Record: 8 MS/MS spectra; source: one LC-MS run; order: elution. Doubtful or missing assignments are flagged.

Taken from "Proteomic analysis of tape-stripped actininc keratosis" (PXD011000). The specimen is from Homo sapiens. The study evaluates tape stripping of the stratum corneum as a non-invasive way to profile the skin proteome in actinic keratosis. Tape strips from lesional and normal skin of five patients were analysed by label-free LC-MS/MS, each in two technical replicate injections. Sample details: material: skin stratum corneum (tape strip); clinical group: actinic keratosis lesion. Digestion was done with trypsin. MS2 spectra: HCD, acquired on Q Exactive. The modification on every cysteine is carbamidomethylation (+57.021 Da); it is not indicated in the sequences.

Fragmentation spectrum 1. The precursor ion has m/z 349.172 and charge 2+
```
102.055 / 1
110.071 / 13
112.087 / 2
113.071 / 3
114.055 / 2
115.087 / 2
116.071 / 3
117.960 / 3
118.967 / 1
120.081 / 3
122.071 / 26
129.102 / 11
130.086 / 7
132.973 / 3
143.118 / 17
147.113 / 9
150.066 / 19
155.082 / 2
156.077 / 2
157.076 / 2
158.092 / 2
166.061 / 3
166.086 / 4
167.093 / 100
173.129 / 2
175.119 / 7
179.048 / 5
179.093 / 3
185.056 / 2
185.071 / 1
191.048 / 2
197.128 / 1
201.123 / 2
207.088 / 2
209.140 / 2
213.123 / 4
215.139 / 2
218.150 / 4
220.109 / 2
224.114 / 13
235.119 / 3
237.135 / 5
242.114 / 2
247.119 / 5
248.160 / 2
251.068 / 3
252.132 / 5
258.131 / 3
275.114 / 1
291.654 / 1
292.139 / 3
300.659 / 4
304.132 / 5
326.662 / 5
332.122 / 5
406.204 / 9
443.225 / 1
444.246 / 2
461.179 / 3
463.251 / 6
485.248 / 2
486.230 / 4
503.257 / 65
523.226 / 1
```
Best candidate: GHPGSSR, 0.70
Measured neutral mass: 696.329 Da
Annotated peaks:
110.071,H immonium
112.087,R-NH3 immonium
155.082,internal-PG
158.092,y1-NH3
167.093,a2
175.119,y1
235.119,internal-HP
242.114,internal-PGS
252.132,y5²⁺
292.139,b3
406.204,y4
485.248,y5-H2O
486.230,y5-NH3
503.257,y5
523.226,b6

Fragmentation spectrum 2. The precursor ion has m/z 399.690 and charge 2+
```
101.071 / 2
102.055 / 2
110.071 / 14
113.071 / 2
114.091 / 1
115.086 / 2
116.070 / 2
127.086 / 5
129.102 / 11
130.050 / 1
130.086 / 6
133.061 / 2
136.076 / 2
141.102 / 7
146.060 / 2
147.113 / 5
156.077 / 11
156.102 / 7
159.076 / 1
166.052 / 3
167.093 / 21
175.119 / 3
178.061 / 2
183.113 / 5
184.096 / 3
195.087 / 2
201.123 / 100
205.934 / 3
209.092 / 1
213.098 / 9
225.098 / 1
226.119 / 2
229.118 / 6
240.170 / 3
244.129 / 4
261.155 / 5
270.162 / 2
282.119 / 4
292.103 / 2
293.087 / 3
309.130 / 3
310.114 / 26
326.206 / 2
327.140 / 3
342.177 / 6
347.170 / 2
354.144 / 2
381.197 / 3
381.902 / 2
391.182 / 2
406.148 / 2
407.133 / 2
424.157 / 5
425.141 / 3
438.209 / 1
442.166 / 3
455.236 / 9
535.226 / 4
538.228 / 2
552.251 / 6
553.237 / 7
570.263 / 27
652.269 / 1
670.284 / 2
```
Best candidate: DLGHNDK, 0.65
Measured neutral mass: 797.365 Da
Annotated peaks:
110.071,H immonium
129.102,y1-H2O
130.086,y1-NH3
147.113,y1
167.093,internal-GH-CO
195.087,internal-GH
201.123,a2
229.118,b2
244.129,y2-H2O
309.130,internal-GHN
342.177,y6²⁺
424.157,internal-GHND
552.251,y5-H2O
553.237,y5-NH3
570.263,y5
652.269,b6

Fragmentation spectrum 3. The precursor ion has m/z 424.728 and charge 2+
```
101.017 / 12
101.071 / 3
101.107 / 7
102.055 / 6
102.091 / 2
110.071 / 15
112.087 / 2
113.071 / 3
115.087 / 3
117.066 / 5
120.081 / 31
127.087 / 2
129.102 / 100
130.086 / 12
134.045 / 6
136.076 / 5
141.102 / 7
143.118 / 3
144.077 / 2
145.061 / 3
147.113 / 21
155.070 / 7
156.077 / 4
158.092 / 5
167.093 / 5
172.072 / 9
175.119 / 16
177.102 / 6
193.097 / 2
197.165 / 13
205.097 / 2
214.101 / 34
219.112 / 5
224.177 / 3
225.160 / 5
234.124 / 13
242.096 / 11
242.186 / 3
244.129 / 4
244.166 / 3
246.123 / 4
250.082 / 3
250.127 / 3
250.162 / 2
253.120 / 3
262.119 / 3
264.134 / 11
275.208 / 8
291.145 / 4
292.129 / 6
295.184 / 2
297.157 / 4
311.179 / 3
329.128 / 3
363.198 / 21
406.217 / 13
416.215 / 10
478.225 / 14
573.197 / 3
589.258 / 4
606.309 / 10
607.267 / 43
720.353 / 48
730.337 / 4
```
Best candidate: KLEDSTR, 0.99
Calculated monoisotopic mass: 847.4399 Da
Explained intensity: 30%
Organism: Homo sapiens
Measured neutral mass: 847.441 Da
Annotated peaks:
101.107,a1
102.055,E immonium
112.087,R-NH3 immonium
158.092,y1-NH3
175.119,y1
224.177,b2-H2O
225.160,b2-NH3
242.186,b2
363.198,y3
416.215,p-NH3²⁺
478.225,y4
589.258,y5-H2O
607.267,y5
720.353,y6

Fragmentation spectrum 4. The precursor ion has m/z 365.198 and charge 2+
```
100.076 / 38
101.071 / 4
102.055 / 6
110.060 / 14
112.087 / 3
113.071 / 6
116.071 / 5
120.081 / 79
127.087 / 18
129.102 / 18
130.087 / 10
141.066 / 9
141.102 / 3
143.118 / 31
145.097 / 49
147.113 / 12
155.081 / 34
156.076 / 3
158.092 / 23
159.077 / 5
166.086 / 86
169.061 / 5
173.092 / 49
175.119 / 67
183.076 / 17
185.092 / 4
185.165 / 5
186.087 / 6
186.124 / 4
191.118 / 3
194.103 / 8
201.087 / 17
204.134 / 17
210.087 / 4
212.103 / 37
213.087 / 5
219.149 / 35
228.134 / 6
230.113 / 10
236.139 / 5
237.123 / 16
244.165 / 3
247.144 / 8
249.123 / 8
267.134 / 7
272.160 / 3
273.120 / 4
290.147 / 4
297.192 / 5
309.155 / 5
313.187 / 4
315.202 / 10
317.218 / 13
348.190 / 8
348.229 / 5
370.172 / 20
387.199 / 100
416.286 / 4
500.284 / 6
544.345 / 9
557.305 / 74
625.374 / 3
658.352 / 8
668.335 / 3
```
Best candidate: ATGIPDR, 0.99
Calculated monoisotopic mass: 728.3817 Da
Explained intensity: 47%
Measured neutral mass: 728.381 Da
Annotated peaks:
112.087,R-NH3 immonium
141.066,internal-TG-H2O
145.097,a2
155.081,b2-H2O
158.092,y1-NH3
159.077,internal-TG
173.092,b2
175.119,y1
185.092,internal-PD-CO
212.103,b3-H2O
213.087,internal-PD
230.113,b3
272.160,internal-TGI
273.120,y2-NH3
290.147,y2
370.172,y3-NH3
387.199,y3
500.284,y4
557.305,y5
658.352,y6

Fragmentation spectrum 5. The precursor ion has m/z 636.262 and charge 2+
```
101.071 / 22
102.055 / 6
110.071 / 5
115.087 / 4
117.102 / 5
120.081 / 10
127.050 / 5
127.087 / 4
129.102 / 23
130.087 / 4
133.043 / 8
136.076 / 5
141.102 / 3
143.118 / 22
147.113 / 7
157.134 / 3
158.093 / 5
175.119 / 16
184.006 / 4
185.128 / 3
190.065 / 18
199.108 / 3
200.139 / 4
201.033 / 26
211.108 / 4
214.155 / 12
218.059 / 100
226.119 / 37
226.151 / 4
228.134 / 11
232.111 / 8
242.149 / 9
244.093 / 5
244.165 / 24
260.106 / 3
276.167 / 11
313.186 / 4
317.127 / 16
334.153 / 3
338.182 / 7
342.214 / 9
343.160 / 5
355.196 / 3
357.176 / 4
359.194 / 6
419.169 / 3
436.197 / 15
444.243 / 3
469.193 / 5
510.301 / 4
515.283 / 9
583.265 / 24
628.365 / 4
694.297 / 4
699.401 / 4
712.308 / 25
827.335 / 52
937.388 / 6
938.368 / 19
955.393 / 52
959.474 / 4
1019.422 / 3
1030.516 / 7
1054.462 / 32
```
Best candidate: GCVQDEFCTR, 0.99
Calculated monoisotopic mass: 1270.5071 Da
Explained intensity: 63%
Organism: Homo sapiens
Measured neutral mass: 1270.509 Da
Annotated peaks:
101.071,Q immonium
102.055,E immonium
120.081,F immonium
133.043,C(cam) immonium
158.093,y1-NH3
175.119,y1
190.065,a2
200.139,internal-VQ-CO
218.059,b2
228.134,internal-VQ
232.111,internal-CV-CO
244.093,internal-QD
260.106,internal-CV
276.167,y2
317.127,b3
343.160,internal-VQD
419.169,y3-NH3
436.197,y3
469.193,y7-H2O²⁺
583.265,y4
694.297,y5-H2O
712.308,y5
827.335,y6
937.388,y7-H2O
938.368,y7-NH3
955.393,y7
1054.462,y8

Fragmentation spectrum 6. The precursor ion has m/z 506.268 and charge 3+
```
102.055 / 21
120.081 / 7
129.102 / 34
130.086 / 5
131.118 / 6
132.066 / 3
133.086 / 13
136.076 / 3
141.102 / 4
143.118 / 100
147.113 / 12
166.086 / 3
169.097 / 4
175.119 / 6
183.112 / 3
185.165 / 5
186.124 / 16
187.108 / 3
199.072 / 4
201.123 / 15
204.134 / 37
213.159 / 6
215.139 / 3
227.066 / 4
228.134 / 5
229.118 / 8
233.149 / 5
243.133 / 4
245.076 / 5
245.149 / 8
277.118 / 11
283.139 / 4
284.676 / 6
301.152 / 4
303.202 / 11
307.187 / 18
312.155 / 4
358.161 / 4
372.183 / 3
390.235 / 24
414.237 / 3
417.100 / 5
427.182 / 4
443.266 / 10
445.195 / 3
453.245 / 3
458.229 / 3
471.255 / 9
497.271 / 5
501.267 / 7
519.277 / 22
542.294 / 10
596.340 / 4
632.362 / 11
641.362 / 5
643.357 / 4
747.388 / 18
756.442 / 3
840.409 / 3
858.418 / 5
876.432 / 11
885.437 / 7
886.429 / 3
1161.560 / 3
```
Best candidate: unassigned
Measured neutral mass: 1515.782 Da

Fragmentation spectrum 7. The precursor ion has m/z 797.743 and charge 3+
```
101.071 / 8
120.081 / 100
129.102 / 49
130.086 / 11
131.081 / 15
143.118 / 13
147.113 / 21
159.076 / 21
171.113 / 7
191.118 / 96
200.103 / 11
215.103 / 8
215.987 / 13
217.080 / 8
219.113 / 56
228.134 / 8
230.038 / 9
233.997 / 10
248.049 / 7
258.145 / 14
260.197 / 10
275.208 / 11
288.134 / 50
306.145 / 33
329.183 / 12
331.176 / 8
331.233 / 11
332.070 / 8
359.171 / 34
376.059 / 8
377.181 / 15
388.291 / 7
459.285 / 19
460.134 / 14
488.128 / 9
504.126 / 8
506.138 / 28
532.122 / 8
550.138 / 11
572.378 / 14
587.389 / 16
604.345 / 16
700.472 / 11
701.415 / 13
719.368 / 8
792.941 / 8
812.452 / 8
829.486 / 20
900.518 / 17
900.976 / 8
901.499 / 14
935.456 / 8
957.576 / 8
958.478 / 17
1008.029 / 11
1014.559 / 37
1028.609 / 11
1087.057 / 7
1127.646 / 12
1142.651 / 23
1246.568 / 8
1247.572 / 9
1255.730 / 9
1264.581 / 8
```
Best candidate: KAFSAVDTDGNGTINAQELGAALK, 0.99
Calculated monoisotopic mass: 2390.2078 Da
Explained intensity: 49%
Organism: Homo sapiens
Measured neutral mass: 2390.207 Da
Annotated peaks:
101.071,Q immonium
120.081,F immonium
129.102,y1-H2O
130.086,y1-NH3
147.113,y1
200.103,internal-GAA
258.145,internal-SAV
260.197,y2
288.134,internal-AFS-H2O
306.145,internal-AFS
329.183,internal-TIN
331.233,y3
377.181,internal-AFSA
459.285,y5
572.378,y6
604.345,b6
701.415,y7
719.368,b7
812.452,y8-NH3
829.486,y8
900.518,y9
935.456,b9
1014.559,y10
1127.646,y11
1246.568,b13-H2O
1247.572,b13-NH3
1264.581,b13

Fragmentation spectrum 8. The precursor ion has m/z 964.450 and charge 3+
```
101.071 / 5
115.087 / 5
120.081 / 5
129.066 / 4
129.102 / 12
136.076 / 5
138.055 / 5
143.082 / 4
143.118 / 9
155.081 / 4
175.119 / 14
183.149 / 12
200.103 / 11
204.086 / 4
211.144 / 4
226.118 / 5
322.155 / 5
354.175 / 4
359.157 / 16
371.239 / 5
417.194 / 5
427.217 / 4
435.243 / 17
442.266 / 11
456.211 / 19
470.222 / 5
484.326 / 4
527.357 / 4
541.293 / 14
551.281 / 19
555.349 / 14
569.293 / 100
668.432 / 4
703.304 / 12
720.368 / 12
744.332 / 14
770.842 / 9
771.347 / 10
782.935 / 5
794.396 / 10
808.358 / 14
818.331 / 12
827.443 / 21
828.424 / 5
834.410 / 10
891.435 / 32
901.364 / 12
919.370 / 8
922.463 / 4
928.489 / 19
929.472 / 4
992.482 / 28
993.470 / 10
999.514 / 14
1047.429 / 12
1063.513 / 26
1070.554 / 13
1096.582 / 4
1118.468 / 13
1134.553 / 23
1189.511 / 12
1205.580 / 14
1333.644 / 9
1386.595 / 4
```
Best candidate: VGDSPIPGAGAYADDTAGAAAATGNGDILM[Oxidation]R, 0.99
Calculated monoisotopic mass: 2890.3403 Da
Explained intensity: 67%
Organism: Homo sapiens
Measured neutral mass: 2890.328 Da
Annotated peaks:
101.071,internal-GA-CO
115.087,internal-AA-CO
129.066,internal-GA
129.102,a2
136.076,Y immonium
143.082,internal-AA
155.081,internal-PG
175.119,y1
183.149,internal-PI-CO
200.103,internal-AGA
211.144,internal-PI
226.118,internal-PGA
322.155,y2
354.175,internal-PGAGA
359.157,b4
371.239,y3-CH4SO
435.243,y3
456.211,b5
484.326,y4-CH4SO
541.293,a6
551.281,b6-H2O
569.293,b6
720.368,y6
794.396,b9
834.410,y7
891.435,y8
922.463,b11
928.489,y9-CH4SO
992.482,y9
999.514,y10-CH4SO
1063.513,y10
1070.554,y11-CH4SO
1134.553,y11
1205.580,y12
1333.644,y14
1386.595,b15